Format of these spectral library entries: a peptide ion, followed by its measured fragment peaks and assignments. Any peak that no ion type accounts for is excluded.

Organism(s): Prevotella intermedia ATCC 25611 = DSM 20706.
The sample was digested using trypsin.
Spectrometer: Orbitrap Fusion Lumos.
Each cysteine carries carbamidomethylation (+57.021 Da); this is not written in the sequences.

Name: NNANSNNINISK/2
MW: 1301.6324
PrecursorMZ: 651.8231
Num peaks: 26
129.102 16 y1-H2O
130.086 7 y1-NH3
147.113 14 y1
158.093 6 internal NA-CO
186.087 11 internal NA
201.098 11 a2
212.066 54 b2-NH3
216.134 7 y2-H2O
228.134 8 internal NI
229.093 100 b2
234.145 76 y2
283.104 28 b3-NH3
300.130 53 b3
347.229 19 y3
397.148 11 b4-NH3
430.169 10 internal NSNN
461.272 65 y4
484.179 9 b5-NH3
574.358 12 y5
688.399 20 y6
802.441 16 y7
889.474 48 y8
986.486 15 y9-NH3
1003.516 68 y9
1057.526 9 y10-NH3
1074.553 63 y10
Confidence: secure, 99%

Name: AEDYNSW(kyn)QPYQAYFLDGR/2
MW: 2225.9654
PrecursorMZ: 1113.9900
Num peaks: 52
136.076 7 immonium Y
173.092 3 a2
175.119 3 y1
201.087 7 b2
202.082 5 internal NS
232.141 38 y2
245.077 3 internal ED
251.103 8 internal DY-CO
278.114 7 internal YN
279.098 4 internal DY
316.114 18 b3
330.142 1 y3-NH3
347.168 9 y3
365.146 3 internal YNS
374.147 1 internal NSW(kyn)-H2O
389.183 6 internal QPY
392.158 3 internal NSW(kyn)
393.141 4 internal DYN
451.183 5 a4
460.219 3 internal PYQA
460.253 7 y4
479.179 3 b4
480.175 4 internal DYNS
575.213 1 b5-H2O
576.196 2 b5-NH3
593.221 3 b5
607.321 13 y5
623.283 2 internal PYQAY
662.244 3 b6-H2O
663.231 2 b6-NH3
680.254 4 b6
770.383 11 y6
841.422 14 y7
852.319 2 b7-H2O
853.309 2 b7-NH3
870.329 1 b7
952.455 3 y8-NH3
969.481 7 y8
980.375 2 b8-H2O
981.367 2 b8-NH3
998.385 1 b8
1132.545 6 y9
1211.587 2 y10-H2O
1212.575 5 y10-NH3
1229.597 100 y10
1339.644 3 y11-H2O
1340.632 10 y11-NH3
1357.655 15 y11
1530.704 3 y12-NH3
1547.729 7 y12
1634.761 8 y13
1748.805 4 y14
Confidence: probable, 90%

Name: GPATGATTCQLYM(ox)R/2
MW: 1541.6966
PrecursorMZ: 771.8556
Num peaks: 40
127.086 55 a2
155.081 74 b2
169.097 12 internal PA
175.119 21 y1
198.124 7 a3
208.108 13 b3-H2O
226.119 60 b3
230.114 10 internal ATG
252.134 13 internal PAT-H2O
258.156 10 y2-CH4SO
270.145 13 internal PAT
299.172 13 a4
309.156 36 b4-H2O
322.156 12 y2
327.167 25 b4
366.177 20 b5-H2O
421.220 18 y3-CH4SO
437.215 28 b6-H2O
485.218 19 y3
534.304 11 y4-CH4SO
598.303 11 y4
659.303 11 y11^2
662.365 15 y5-CH4SO
726.364 21 y5
734.344 14 y13-H2O^2
762.850 19 precursor-H2O^2
822.396 28 y6-CH4SO
886.393 41 y6
923.441 42 y7-CH4SO
987.439 49 y7
1024.488 68 y8-CH4SO
1088.486 74 y8
1095.528 46 y9-CH4SO
1152.547 100 y10-CH4SO
1159.524 29 y9
1216.544 72 y10
1253.596 52 y11-CH4SO
1317.590 44 y11
1324.632 36 y12-CH4SO
1388.629 22 y12
Confidence: secure, 99%

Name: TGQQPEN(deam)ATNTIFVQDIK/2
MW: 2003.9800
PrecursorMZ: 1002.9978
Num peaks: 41
129.102 14 y1-H2O
147.113 22 y1
159.076 32 b2
186.087 17 internal GQ
199.107 13 internal PE-CO
227.103 16 internal PE
244.092 12 internal QD
257.125 33 internal QQ
259.140 10 a3
260.197 32 y2
269.125 10 b3-H2O
270.109 8 b3-NH3
287.135 100 b3
314.146 9 internal GQQ
342.130 9 internal PEN(deam)
343.162 11 internal VQD
355.162 9 internal QPE
375.225 19 y3
397.183 12 b4-H2O
398.167 15 b4-NH3
413.167 20 internal PEN(deam)A
415.194 42 b4
485.272 16 y4-H2O
486.255 12 y4-NH3
490.230 21 internal FVQD
503.284 45 y4
514.216 11 internal PEN(deam)AT
602.352 33 y5
749.421 99 y6
787.394 9 y14-NH3^2
795.900 17 y14^2
850.924 8 y15-H2O^2
862.505 26 y7
963.550 22 y8
1077.596 20 y9
1178.641 36 y10
1249.680 37 y11
1364.708 45 y12
1493.750 8 y13
1573.790 11 y14-NH3
1590.801 87 y14
Confidence: secure, 99%